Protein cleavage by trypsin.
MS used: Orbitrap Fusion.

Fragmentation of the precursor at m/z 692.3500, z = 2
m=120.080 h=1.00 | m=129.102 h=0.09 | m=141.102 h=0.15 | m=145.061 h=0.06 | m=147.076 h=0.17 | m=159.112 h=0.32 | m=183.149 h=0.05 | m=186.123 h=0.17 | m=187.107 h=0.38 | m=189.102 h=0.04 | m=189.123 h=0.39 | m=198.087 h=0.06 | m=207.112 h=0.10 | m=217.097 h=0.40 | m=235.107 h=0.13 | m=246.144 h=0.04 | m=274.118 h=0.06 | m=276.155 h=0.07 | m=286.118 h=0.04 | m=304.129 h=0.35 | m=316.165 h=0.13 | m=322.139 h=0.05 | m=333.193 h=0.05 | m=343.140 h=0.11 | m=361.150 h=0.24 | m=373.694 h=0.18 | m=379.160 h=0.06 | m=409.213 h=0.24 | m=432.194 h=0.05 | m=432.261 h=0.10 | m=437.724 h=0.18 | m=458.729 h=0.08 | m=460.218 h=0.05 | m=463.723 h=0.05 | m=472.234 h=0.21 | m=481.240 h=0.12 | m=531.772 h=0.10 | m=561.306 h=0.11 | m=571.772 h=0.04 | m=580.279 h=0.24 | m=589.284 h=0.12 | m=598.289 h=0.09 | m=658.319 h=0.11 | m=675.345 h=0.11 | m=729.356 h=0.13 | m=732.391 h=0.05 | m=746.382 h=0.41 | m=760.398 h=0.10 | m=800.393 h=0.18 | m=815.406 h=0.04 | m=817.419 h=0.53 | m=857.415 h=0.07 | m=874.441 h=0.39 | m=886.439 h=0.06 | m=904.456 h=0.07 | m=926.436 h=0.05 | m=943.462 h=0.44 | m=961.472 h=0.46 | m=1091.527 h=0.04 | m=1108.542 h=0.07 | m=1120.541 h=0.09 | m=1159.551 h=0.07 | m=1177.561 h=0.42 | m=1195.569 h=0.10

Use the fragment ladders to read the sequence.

Precursor record: m/z 692.3500 | charge 2+ | neutral mass 1382.685 Da.

b fragments, read from the N-terminus, starting with one proton (1.007):
b1 186.123: +185.116 = K with the terminal +57.02
b2 333.193: +147.070 = F
b3 432.261: +99.068 = V
b4 561.306: +129.045 = E
b5 675.345: +114.039 = N
b6 746.382: +71.037 = A
b7 817.419: +71.037 = A
b8 874.441: +57.022 = G
b9 961.472: +87.031 = S
b10 1108.542: +147.070 = F
b11 1195.569: +87.027 = S
Step from the last b ion to MH+ less water: 170.11 = a mass that would fit A + V, or G + L/I

Combined: [Carbamidomethyl]-KFVENAAGSFS[gap 170.11]. These steps give only the mass of each gap.

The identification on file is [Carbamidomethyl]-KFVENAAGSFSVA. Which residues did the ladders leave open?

VA accounts for the 170.11 gap (calc. 170.106).
The peptide's calculated mass is 1382.683 Da.

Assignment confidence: highly likely, 85%
Could also be: K[Carbamidomethyl]FVENAAGSFSVA, less likely, 5%
Explained peaks (first sequence): 120.08 -> immonium F | 145.06 -> int GS | 159.11 -> int SV-CO | 186.12 -> b1 | 187.11 -> int SV | 189.12 -> y2 | 207.11 -> int SF-CO | 217.10 -> int SF-H2O | 235.11 -> int SF | 276.16 -> y3 | 304.13 -> int SFS-H2O | 316.17 -> b2-NH3 | 322.14 -> int SFS | 333.19 -> b2 | 373.69 -> b6++ | 379.16 -> int GSFS | 409.21 -> b7++ | 432.26 -> b3 | 437.72 -> b8++ | 472.23 -> b9-H2O++ | 481.24 -> b9++ | 561.31 -> b4 | 589.28 -> b11-H2O++ | 598.29 -> b11++ | 658.32 -> b5-NH3 | 675.35 -> b5 | 729.36 -> b6-NH3 | 746.38 -> b6 | 800.39 -> b7-NH3 | 817.42 -> b7 | 857.42 -> b8-NH3 | 874.44 -> b8 | 943.46 -> b9-H2O | 961.47 -> b9 | 1108.54 -> b10 | 1177.56 -> b11-H2O | 1195.57 -> b11